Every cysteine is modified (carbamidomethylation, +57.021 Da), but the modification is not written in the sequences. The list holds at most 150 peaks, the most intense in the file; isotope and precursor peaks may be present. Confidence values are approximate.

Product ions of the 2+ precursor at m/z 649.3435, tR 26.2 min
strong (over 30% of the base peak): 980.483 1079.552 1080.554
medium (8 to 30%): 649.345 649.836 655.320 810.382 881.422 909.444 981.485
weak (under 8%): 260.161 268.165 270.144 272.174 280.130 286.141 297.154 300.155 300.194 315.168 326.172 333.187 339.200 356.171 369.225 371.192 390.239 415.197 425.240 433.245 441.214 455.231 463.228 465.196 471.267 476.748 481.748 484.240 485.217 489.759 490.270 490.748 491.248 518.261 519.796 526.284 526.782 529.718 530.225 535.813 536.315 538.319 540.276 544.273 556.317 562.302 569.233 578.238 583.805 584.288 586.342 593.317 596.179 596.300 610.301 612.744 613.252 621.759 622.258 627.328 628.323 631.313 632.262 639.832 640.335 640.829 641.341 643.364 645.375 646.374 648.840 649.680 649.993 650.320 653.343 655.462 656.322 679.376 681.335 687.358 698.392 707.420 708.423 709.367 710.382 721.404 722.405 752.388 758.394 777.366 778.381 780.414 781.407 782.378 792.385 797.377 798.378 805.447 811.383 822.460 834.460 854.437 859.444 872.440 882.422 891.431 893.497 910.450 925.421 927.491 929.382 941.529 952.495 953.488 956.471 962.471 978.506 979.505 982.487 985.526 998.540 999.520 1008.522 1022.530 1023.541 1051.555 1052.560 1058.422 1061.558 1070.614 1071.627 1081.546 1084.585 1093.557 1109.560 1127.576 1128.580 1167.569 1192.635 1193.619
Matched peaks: b10 1079.552, b9 980.483, b10 13C 1080.554, b6 655.320, b9 13C 981.485, p²⁺ 649.345, b8 881.422, a9 952.495, a6 627.328, b6 13C 656.322, b9²⁺ 490.748, a10 1051.555, b11 1192.635, y10 1127.576, b8 13C 882.422, y7 780.414, b3 300.155, p-H2O²⁺ 640.335, a10 13C 1052.560, b9²⁺ 13C 491.248, int(EAFH) 485.217, b4 371.192, y10 13C 1128.580, int(PEVV) 425.240, b5 518.261, b8²⁺ 441.214, y9 998.540, b9 13C2 982.487, y6 643.364, int(AFH) 356.171, int(HPEV) 463.228, y10-H2O 1109.560, b9-H2O 962.471, b10-H2O 1061.558, int(PEV) 326.172, b10²⁺ 540.276, y8 927.491, b9-H2O²⁺ 481.748, y3-H2O 300.194
Best hit: AVEAFHPEVVIS
Confidence in the match: almost certain
Modified residues: none
Molecular formula: C60H92N14O18
Calculated monoisotopic mass: 1296.6714 Da
Protein match: histidine kinase (hsfB, Q1D1F8)
Protein positions: 56-67
Precursor neutral mass: 1296.672 Da
Cleavage: one end was not made by the enzyme
Residues whose order the peaks leave open: A1-V2, P7-E8

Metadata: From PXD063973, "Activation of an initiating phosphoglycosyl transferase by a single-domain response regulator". Taxon: Myxococcus xanthus DK 1622. Recorded for this sample: strain: DK1622 background; material: cells. Digested with trypsin. Instrument: Orbitrap Exploris 480; fragmentation: HCD.